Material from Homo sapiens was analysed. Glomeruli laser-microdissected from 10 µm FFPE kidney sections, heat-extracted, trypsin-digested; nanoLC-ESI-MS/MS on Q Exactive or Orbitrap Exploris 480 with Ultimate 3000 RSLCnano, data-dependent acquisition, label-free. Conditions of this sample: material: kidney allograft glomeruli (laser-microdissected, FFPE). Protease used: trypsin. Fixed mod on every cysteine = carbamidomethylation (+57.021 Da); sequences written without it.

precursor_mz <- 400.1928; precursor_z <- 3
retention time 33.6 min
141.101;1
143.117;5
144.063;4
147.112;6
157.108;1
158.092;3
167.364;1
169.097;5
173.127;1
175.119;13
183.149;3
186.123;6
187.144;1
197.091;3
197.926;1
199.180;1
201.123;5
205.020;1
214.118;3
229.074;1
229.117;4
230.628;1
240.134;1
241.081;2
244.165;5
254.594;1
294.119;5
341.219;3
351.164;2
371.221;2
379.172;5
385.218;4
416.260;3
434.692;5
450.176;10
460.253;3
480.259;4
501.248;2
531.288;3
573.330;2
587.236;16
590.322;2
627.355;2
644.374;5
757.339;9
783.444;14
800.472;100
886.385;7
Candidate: VNVEGIHCDR
How sure: very high, 99%
Calculated monoisotopic mass: 1197.5561 Da | Precursor error: +0.4 ppm | Share of listed intensity explained: 29% | Backbone bonds with an ion: 6 of 9 | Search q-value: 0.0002 | From protein: Laminin subunit alpha-2 (LAMA2, P24043) | Position in protein: 1138-1147 | Organism: Homo sapiens
Fragment annotation:
* 587.236 = y4
* 175.119 = y1
* 450.176 = y3
* 757.339 = y6
* 886.385 = y7
* 186.123 = a2
* 434.692 = y7-H2O^2
* 379.172 = y6^2
* 294.119 = y4^2
* 158.092 = y1-NH3
* 197.091 = b2-NH3
* 214.118 = b2
* 157.108 = y1-H2O
Probably mixed in: RLDIAGR (2+, m/z 400.74): b3 385.218, y4 416.260, y5 531.288, y6 644.374